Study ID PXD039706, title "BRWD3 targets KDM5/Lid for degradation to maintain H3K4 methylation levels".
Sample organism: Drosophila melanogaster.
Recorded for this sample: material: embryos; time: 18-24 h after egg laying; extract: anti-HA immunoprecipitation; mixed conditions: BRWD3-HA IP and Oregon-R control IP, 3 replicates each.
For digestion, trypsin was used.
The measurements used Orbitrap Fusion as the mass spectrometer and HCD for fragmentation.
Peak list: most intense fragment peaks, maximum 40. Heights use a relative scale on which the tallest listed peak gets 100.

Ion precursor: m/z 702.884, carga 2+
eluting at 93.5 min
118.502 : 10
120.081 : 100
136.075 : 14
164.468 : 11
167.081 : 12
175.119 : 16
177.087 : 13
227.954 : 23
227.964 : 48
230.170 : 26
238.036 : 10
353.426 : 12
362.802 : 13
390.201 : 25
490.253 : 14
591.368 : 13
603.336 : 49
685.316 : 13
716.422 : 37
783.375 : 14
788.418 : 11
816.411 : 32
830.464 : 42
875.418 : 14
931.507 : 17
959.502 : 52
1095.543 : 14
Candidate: [TMT6plex]-EMILNEVLGSA
How sure: 0.99
PTMs: a TMT 6/10/11-plex tag on the N-terminus
Explained intensity: 38%
Bonds covered: 6 of 10
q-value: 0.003
Neutral mass: 1403.753 Da
Fragment assignments: 959.502 = b6; 603.336 = b3; 830.464 = b5; 716.422 = b4; 230.170 = cleaved tag; 931.507 = a6; 490.253 = b2; 177.087 = y2